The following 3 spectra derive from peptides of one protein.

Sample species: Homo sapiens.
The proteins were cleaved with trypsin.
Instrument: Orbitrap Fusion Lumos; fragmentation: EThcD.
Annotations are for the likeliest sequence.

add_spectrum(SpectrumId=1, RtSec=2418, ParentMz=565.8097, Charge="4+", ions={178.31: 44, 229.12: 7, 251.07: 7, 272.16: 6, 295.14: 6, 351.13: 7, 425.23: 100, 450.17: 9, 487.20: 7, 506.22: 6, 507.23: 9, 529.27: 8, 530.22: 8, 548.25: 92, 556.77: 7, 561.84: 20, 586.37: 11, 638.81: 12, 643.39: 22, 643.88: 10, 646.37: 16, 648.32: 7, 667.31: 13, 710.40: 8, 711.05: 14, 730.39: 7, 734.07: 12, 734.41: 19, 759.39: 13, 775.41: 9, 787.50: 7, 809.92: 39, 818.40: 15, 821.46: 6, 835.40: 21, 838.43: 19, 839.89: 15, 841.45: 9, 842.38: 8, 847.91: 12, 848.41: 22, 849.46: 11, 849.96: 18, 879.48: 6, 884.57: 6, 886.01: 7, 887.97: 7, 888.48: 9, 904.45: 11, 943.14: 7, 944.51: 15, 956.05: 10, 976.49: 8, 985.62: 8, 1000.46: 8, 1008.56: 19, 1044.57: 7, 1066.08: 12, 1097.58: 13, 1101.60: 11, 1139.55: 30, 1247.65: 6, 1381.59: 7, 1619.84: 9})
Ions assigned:
* 787.50 = y7+
* 886.01 = y16++
* 586.37 = z5+
* 643.39 = z6+
* 884.57 = z8+
* 985.62 = z9+
* 561.84 = z10++
* 821.46 = z15++
* 956.05 = z17++
* 710.40 = z19+++
* 351.13 = c3+
* 507.23 = c4+
* 976.49 = c9+
* 1139.55 = c10+
* 638.81 = c11++
* 809.92 = c14++
* 838.43 = c15++
* 887.97 = c16++
* 944.51 = c17++
* 1008.56 = c18++
* 1066.08 = c19++
* 711.05 = c19+++
* 842.38 = b8-H2O+
* 888.48 = c16++ M+1
ID: DAM[Oxidation]RLGAEVYHTLKGVIKDK
P(correct): 99%

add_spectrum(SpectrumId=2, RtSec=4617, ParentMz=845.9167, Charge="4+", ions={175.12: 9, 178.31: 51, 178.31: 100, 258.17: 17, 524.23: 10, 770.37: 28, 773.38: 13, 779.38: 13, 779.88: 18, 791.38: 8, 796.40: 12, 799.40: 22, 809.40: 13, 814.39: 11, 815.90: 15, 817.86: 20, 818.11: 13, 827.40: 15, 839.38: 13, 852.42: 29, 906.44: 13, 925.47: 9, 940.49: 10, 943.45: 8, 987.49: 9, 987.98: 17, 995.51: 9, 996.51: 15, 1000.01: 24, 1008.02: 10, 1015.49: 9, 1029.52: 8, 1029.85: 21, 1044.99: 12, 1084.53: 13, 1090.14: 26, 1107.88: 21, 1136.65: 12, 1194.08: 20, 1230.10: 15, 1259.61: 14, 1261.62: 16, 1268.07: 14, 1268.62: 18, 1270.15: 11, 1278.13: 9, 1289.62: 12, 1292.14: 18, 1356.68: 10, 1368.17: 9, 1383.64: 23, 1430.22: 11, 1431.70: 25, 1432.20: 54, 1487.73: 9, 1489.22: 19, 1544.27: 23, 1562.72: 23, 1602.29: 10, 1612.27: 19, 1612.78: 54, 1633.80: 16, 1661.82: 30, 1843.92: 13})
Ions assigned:
* 175.12 = y1+
* 827.40 = y6+
* 940.49 = y7+
* 1008.02 = y17++
* 258.17 = z2+
* 995.51 = z8+
* 1000.01 = z17++
* 1292.14 = z23++
* 1029.52 = z27+++
* 814.39 = b22+++
* 906.44 = b24+++
* 524.23 = c4+
* 799.40 = c6+
* 1084.53 = c9+
* 1383.64 = c12+
* 770.37 = c13++
* 987.49 = c17++
* 1044.99 = c18++
* 1194.08 = c21++
* 796.40 = c21+++
* 1431.70 = c25++
* 1489.22 = c26++
* 1612.27 = c28++
* 809.40 = y6-H2O+
* 925.47 = z7+H+
* 996.51 = z8+H+
* 1843.92 = z16+H+
* 1268.62 = b23-H2O++
* 987.98 = c17++ M+1
* 1029.85 = z27+++ M+1
* 1432.20 = c25++ M+1
* 1612.78 = c28++ M+1
ID: YDLDFKSPTDPSRYITGDQLGALYQDFVR
P(correct): 99%

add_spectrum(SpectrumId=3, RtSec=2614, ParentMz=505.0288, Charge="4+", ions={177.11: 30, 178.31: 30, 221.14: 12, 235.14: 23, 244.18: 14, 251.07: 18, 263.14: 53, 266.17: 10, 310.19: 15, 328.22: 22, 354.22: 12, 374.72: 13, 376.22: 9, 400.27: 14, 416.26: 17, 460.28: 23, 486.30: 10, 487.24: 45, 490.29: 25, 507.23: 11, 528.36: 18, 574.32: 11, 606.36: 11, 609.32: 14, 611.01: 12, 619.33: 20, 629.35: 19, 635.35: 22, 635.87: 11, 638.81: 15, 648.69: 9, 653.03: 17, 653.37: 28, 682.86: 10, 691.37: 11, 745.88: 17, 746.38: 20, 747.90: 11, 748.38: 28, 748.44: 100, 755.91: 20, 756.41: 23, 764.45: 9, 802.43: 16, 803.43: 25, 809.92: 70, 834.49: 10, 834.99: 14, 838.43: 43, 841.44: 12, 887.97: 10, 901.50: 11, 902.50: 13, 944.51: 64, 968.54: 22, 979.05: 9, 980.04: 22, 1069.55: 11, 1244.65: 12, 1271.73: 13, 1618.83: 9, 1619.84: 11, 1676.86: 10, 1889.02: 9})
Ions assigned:
* 764.45 = y14++
* 611.01 = y16+++
* 244.18 = z2+
* 400.27 = z4+
* 528.36 = z5+
* 635.87 = z11++
* 834.49 = z15++
* 629.35 = z17+++
* 507.23 = c4+
* 748.38 = c7+
* 638.81 = c11++
* 745.88 = c13++
* 1618.83 = c14+
* 809.92 = c14++
* 838.43 = c15++
* 887.97 = c16++
* 944.51 = c17++
* 1271.73 = z11+H+
* 746.38 = c13++ M+1
* 834.99 = z15++ M+1
* 1619.84 = c14+ M+1
ID: DAM[Oxidation]RLGAEVYHTLKGVIK
P(correct): 99%

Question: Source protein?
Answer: Gamma-enolase (ENO2, P09104).

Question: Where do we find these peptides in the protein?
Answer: DAMRLGAEVYHTLKGVIK (180-197), DAMRLGAEVYHTLKGVIKDK (180-199), YDLDFKSPTDPSRYITGDQLGALYQDFVR (257-285).

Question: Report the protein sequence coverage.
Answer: The covered part amounts to 49 of 434 residues (11%).